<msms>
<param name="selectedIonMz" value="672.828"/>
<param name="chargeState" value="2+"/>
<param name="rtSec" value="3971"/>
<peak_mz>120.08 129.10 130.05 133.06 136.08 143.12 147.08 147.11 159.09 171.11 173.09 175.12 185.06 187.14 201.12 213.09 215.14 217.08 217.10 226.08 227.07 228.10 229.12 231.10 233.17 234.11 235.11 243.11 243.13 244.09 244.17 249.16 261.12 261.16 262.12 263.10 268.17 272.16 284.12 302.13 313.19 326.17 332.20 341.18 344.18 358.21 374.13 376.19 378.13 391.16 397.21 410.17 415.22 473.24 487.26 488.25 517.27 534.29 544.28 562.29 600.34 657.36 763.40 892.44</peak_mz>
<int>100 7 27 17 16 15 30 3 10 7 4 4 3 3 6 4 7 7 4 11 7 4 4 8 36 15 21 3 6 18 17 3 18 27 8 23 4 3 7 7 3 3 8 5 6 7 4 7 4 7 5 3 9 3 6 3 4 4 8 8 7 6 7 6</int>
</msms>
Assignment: FLATEIFDFNQ
Confidence: 99%
Other contenders: nothing close
Modified residues: none | Backbone bonds with an ion: 5 of 10 | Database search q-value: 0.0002 | Protein match: Villin-1 (Vil1, Q62468) | Organism: Mus musculus | Peptide ends: one end was not made by the enzyme | Order not shown by the fragments: F1-L2, T4-E5, I6-F9
Assigned peaks: 120.08 [imm(F)], 130.05 [y1-NH3], 147.08 [y1], 173.09 [int. AT], 213.09 [int. TE-H2O], 215.14 [int. EI-CO], 231.10 [int. TE], 233.17 [a2], 235.11 [int. FD-CO], 243.11 [y2-H2O], 243.13 [int. EI], 244.09 [y2-NH3], 261.12 [y2], 261.16 [b2], 262.12 [int. FN], 263.10 [int. FD], 284.12 [int. ATE-H2O], 302.13 [int. ATE], 326.17 [int. TEI-H2O], 332.20 [b3], 344.18 [int. TEI], 376.19 [int. IFD], 391.16 [y3-NH3], 410.17 [int. FDF], 534.29 [a5], 544.28 [b5-H2O], 562.29 [b5], 657.36 [b6-H2O]

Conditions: The sample is from Mus musculus. Sample conditions: material: kidney mitochondrial membranes; genotype: wild type; health: healthy; time: age 4-5 weeks. Digestion was done with trypsin. Instrument used: Q Exactive HF. Fragmentation used: HCD.